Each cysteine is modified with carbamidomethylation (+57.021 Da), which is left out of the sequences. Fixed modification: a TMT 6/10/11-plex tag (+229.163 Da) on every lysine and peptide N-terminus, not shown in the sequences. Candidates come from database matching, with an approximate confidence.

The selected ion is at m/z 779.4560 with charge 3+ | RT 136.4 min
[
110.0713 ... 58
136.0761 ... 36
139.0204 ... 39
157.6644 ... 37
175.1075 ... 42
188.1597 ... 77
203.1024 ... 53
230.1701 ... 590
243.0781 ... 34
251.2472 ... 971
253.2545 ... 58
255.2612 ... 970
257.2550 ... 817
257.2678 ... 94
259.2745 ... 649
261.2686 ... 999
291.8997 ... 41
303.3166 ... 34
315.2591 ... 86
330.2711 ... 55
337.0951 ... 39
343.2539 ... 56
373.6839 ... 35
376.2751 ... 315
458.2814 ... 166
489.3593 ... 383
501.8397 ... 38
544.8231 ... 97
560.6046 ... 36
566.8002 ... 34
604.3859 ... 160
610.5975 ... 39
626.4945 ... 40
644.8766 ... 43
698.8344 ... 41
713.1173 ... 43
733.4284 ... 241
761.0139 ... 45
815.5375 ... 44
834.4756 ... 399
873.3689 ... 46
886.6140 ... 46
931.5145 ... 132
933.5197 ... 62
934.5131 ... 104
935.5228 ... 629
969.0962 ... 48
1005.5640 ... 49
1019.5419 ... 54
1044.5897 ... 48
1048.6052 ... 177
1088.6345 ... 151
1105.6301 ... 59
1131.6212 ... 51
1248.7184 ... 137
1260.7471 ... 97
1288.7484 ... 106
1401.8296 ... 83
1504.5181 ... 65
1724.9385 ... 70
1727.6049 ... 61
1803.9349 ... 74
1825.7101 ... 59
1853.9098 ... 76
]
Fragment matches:
m/z 230.17: cleaved tag
m/z 315.26: a1
m/z 343.25: b1
m/z 376.28: y1
m/z 458.28: b2
m/z 489.36: y2
m/z 544.82: b6²⁺
m/z 604.39: y3
m/z 644.88: b8²⁺
m/z 733.43: y4
m/z 815.54: b3
m/z 834.48: y5
m/z 935.52: y6
m/z 1048.61: y7
m/z 1088.63: b6
m/z 1248.72: y9
m/z 1260.75: a8
m/z 1288.75: b8
m/z 1401.83: b9
Sequence: LDKTGDSLITTEDLK
Probability correct: 0.99
Mods: only the fixed ones
Chemical formula: C94[13C]12H181N20[15N]3O34
Precursor error: +0.3 ppm
Share of listed intensity explained: 38%
Neutral mass: 2335.346 Da
Order not shown by the fragments: T4-D6, S7-L8

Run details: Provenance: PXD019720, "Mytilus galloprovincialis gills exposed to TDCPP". Sample species: Mytilus galloprovincialis. Recorded for this sample: run type: fraction series; material: gills; mixed conditions: control, solvent control (acetone) and TDCPP 10 µg/L at 7 and 28 days; extract: high pH reversed-phase peptide fraction; fraction: fraction 4. The protein sample was treated with trypsin for digestion. Instrument: LTQ Orbitrap Elite.